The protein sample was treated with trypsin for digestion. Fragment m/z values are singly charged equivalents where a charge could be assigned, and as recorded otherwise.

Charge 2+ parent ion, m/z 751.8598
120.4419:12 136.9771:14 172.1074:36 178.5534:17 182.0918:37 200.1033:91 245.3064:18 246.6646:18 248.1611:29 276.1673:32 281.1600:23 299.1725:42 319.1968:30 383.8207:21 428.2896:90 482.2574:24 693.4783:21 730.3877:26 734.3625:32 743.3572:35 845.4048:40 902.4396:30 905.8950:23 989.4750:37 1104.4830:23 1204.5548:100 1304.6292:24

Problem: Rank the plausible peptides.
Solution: QAVTNSGN[+0.9840]TFYATK - 98%

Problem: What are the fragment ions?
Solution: 1204.5548 [y11], 200.1033 [b2], 299.1725 [b3], 845.4048 [y7], 989.4750 [y9], 182.0918 [b2-H2O], 172.1074 [a2], 743.3572 [precursor-NH3++], 902.4396 [y8], 319.1968 [y3], 248.1611 [y2], 730.3877 [y6], 482.2574 [y4], 281.1600 [b3-H2O]